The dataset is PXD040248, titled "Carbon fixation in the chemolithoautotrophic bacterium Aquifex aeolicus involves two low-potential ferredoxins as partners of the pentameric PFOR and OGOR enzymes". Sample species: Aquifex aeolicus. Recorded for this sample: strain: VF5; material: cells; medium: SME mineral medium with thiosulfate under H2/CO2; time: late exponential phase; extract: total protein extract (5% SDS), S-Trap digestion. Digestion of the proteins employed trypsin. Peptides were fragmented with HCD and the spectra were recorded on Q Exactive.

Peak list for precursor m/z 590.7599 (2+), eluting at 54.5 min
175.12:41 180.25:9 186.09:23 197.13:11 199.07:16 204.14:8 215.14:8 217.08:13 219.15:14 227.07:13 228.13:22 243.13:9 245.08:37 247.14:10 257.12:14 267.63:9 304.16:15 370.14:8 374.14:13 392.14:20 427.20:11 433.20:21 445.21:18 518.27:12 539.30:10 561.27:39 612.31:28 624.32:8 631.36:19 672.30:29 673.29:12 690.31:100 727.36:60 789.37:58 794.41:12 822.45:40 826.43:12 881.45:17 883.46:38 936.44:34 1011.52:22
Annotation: 175.12 = y1 | 304.16 = y2 | 433.20 = y3 | 561.27 = y4 | 690.31 = y5 | 789.37 = y6 | 936.44 = y7 | 245.08 = b2 | 392.14 = b3 | 672.30 = y5-H2O | 227.07 = b2-H2O | 374.14 = b3-H2O | 217.08 = a2 | 219.15 = int. FV-CO | 247.14 = int. FV
Sequence: EDFVEQEER
Chance of being right: 99%
Modifications: none
Error: +0.7 ppm
Protein: GDP-mannose:di-myo-inositol-1,3'-phosphate beta-1,2-mannosyltransferase (mds, O67214)
Location: 227-235
Organism: Aquifex aeolicus
Precursor neutral mass: 1179.505 Da